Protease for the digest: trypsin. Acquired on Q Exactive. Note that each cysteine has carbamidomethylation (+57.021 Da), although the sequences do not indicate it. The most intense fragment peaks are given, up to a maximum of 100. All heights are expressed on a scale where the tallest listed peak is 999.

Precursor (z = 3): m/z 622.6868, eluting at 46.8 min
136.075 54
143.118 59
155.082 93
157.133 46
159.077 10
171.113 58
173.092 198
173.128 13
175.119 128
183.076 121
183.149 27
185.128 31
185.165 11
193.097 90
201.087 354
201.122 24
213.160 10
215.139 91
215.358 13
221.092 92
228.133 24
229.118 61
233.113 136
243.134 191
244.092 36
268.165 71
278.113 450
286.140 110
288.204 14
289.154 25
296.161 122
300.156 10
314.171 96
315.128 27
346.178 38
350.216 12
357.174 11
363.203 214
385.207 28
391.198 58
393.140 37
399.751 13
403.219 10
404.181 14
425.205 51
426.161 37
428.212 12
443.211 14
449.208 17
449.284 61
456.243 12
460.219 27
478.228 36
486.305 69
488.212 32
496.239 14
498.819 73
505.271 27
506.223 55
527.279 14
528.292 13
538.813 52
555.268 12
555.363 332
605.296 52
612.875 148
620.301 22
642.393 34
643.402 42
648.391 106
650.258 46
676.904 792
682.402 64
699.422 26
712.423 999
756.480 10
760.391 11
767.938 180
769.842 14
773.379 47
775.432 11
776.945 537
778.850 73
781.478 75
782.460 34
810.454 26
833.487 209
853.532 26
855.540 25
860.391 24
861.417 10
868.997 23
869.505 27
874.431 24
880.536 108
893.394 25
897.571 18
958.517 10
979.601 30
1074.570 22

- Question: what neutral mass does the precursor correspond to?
  1865.039 Da; that is (m/z − 1.00728) times 3.

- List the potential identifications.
  EALEAGADLVVVGRPITR, 99%

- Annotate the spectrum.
  int(AL-28) (157.133), a(2) (173.092), y(1) (175.119), b(2)-18 (183.076), int(AL) (185.128), int(LV-28) (185.165), b(2) (201.087), int(DL-28) (201.122), int(LV) (213.160), int(IT) (215.139), int(DL) (229.118), int(LE) (243.134), int(GAD) (244.092), b(3)-18 (296.161), int(ADL) (300.156), b(3) (314.171), int(AGAD) (315.128), y(6)^2 (350.216), int(GADL) (357.174), int(ALEA) (385.207), y(7)^2 (399.751), b(4)-18 (425.205), b(4) (443.211), y(8)^2 (449.284), y(4) (486.305), b(5)-18 (496.239), y(9)^2 (498.819), y(10)^2 (555.363), y(11)^2 (612.875), y(12)^2 (648.391), y(13)^2 (676.904), y(6)-17 (682.402), y(6) (699.422), y(14)^2 (712.423), y(15)-18^2 (767.938), y(15)^2 (776.945), y(16)^2 (833.487), y(17)^2 (868.997), y(17)^2+i (869.505), y(8)-17 (880.536), y(8) (897.571), y(9)-17 (979.601)
Another precursor seems to contribute: HSFDYPLLSDADGSVSR, 3+, precursor 622.63. Ions: y(5) (505.271), y(6) (620.301), b(5) (650.258), b(7) (860.391), y(9) (893.394)